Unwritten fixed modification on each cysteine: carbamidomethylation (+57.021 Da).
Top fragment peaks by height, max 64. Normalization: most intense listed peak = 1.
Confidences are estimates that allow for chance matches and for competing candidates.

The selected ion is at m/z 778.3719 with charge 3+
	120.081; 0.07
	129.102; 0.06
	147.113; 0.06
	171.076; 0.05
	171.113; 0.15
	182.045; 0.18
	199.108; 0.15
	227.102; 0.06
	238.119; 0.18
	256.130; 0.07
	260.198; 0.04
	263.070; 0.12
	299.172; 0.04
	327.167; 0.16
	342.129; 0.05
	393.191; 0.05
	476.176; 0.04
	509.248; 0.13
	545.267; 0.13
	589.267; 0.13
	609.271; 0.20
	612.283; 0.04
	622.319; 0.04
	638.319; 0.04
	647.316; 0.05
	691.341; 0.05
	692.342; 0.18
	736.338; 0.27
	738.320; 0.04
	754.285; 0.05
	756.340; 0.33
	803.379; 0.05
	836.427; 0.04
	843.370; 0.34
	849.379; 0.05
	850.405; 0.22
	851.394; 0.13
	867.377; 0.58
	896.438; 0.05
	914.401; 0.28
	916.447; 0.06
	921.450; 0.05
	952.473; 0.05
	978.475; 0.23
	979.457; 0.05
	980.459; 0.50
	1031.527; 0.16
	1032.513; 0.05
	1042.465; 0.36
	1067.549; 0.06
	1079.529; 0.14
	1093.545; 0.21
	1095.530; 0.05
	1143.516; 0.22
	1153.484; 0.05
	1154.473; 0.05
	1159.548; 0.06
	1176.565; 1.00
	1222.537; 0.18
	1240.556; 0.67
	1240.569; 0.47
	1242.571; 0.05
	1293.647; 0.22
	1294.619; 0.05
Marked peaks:
immonium F: 120.081
internal PT-CO: 171.113
internal PT: 199.108
internal PTG-H2O: 238.119
internal PTG: 256.130
internal PTGA: 327.167
y3: 393.191
y5-CH4SO: 545.267
b5: 589.267
y5: 609.271
y6-CH4SO: 692.342
b6: 736.338
y6-H2O: 738.320
y6: 756.340
b7-CH4SO: 803.379
y7: 843.370
y8-CH4SO: 850.405
b7: 867.377
y8: 914.401
y9-CH4SO: 921.450
a8: 952.473
b8: 980.459
y10: 1042.465
b9: 1093.545
y11: 1143.516
y12-CH4SO: 1176.565
y12: 1240.569
Plausible peptides:
  LAM(ox)QEFMILPTGAASFSEAM(ox)R | 99%
PTMs: oxidation on M3 and oxidation on M20 | Theoretical neutral mass: 2332.0902 Da | Mass error: +1.6 ppm | Bonds covered: 12 of 20

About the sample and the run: Species in the dataset: Spodoptera frugiperda and Trichoplusia ni. The sample: strain: High Five; material: cells; extract: tryptic peptides, high pH reversed-phase prefractionated; method: MaxQuant Andromeda peak list, HCD FTMS. Digestion enzyme: trypsin. Peaks come from MaxQuant's processed lists, in which most multiply charged fragments are given as 1+.